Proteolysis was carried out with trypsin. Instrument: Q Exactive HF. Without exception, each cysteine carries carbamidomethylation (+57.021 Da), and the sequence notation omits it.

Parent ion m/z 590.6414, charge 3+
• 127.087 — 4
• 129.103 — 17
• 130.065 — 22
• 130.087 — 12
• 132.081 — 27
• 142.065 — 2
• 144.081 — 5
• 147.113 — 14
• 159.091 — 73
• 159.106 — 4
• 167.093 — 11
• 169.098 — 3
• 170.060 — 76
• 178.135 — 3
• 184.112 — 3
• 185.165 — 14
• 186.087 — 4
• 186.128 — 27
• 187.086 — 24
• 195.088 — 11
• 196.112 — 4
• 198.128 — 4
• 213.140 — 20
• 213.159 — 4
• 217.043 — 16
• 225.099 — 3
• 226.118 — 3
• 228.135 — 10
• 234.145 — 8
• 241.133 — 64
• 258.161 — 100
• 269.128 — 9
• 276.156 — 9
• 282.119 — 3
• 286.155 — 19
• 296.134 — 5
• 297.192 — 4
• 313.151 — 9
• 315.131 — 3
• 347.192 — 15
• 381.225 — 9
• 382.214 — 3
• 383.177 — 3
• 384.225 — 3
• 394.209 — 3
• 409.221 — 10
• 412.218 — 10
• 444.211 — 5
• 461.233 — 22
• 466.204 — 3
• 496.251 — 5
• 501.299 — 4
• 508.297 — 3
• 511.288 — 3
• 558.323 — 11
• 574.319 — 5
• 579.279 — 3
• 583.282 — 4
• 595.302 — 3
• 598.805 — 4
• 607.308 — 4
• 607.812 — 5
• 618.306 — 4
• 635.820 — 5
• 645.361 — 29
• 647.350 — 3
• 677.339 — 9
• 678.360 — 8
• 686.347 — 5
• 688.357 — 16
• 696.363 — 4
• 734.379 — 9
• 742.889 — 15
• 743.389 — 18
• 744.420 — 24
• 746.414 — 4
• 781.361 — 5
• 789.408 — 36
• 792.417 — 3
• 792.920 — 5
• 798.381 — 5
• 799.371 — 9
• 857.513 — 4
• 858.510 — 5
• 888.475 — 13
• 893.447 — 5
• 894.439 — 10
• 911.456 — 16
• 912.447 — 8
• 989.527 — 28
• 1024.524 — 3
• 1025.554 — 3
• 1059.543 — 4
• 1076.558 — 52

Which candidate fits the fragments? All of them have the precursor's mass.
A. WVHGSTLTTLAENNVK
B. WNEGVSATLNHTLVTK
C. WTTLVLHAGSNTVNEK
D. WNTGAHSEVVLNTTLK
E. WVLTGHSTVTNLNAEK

Candidate E. Matches (b and y ions) = 6 for A, 2 for B, 3 for C, 2 for D and 17 for E.

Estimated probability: 0.99
What each peak is: y1 at 147.11, y2 at 276.16, y3 at 347.19, y4 at 461.23, y5 at 574.32, y6 at 688.36, y7 at 789.41, y8 at 888.48, y9 at 989.53, y10 at 1076.56, y11++ at 607.31, y12++ at 635.82, y13++ at 686.35, y14++ at 742.89, y15++ at 792.42, b2 at 286.16, b11++ at 598.81, y1-H2O at 129.10, y1-NH3 at 130.09, y4-NH3 at 444.21, y10-NH3 at 1059.54, y13-H2O++ at 677.34, y14-NH3++ at 734.38, b3-H2O at 381.23, a2 at 258.16, int GH-CO at 167.09, int VL-CO at 185.17, int NA at 186.09, int GH at 195.09, int VL at 213.16, int HS at 225.10, int NL at 228.14, int GHS at 282.12, int TGH at 296.13, int NAE at 315.13, int LTGH at 409.22, Imm-W at 159.09, y11++ isotope at 607.81, y14++ isotope at 743.39, y15++ isotope at 792.92